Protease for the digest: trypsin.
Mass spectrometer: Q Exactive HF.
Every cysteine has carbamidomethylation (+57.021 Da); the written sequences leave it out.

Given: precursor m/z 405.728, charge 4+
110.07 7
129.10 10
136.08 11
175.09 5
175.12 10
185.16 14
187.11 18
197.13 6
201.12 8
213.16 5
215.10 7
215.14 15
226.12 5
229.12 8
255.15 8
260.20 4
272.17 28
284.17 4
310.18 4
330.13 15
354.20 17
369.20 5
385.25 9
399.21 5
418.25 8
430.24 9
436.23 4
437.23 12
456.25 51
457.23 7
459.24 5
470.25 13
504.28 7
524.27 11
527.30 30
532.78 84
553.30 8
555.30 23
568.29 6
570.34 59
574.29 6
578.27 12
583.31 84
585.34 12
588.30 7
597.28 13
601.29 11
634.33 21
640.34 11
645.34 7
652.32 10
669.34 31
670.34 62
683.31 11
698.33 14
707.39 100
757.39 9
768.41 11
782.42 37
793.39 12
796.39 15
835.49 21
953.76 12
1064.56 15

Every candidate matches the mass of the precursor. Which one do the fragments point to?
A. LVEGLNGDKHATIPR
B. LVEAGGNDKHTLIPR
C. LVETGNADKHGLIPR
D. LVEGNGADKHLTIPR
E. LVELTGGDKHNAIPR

E
Matched b and y ions: 4 for A, 4 for B, 4 for C, 4 for D and 13 for E.

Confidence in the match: very strong
Fragment matches: 110.07: imm H | 175.12: y1 | 185.16: a2 | 197.13: int LT-H2O | 201.12: int VE-CO | 213.16: b2 | 215.14: int LT | 229.12: int VE | 255.15: y2-NH3 | 272.17: y2 | 354.20: y6++ | 385.25: y3 | 418.25: y7++ | 504.28: y9++ | 524.27: y10-NH3++ | 532.78: y10++ | 553.30: y5-NH3 | 570.34: y5 | 574.29: b11-NH3++ | 583.31: y11++ | 707.39: y6 | 835.49: y7 | 1064.56: y10